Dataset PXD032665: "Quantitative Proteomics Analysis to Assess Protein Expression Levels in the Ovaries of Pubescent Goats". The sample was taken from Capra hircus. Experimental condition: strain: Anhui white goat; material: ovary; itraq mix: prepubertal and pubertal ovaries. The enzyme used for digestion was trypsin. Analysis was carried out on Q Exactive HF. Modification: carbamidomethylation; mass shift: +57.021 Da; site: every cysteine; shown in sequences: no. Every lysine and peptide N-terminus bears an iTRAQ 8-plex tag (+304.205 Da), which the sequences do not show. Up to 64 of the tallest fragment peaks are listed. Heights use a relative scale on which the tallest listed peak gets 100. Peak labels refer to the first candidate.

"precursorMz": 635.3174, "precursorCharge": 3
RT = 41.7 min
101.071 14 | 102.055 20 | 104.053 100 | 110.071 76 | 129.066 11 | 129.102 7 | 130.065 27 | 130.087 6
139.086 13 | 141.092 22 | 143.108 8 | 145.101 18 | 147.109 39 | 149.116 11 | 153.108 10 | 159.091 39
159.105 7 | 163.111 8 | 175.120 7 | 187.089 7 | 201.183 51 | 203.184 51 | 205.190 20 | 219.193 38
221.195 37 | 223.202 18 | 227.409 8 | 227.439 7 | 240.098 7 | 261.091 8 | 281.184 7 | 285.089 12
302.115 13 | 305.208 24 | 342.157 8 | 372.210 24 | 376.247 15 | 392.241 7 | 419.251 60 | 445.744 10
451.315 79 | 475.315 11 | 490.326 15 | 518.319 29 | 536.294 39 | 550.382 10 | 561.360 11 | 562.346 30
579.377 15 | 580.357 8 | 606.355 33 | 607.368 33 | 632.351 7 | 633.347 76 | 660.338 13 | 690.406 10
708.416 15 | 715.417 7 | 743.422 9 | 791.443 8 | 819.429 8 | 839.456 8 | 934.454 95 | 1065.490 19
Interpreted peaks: Q immonium 101.071, E immonium 102.055, M immonium 104.053, W immonium 159.091, int ME 261.091, b1+ 419.251, y1+ 451.315, a2+ 490.326, b2+ 518.319, y2-H2O+ 561.360, y2-NH3+ 562.346, y2+ 579.377, b3+ 633.347, y3-H2O+ 690.406, y3+ 708.416, b4+ 819.429, y4+ 839.456, b5+ 934.454, b6+ 1065.490
Possible sequences:
#1 NVDWDMMEQK (prob. 99%)
Modified residues: only the fixed ones
Molecular formula: C68[13C]14H130N20[15N]2O25S2
Error: -6.6 ppm
Share of listed intensity explained: 45%
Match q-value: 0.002
Measured neutral mass: 1902.930 Da
Stretches of unproven order: none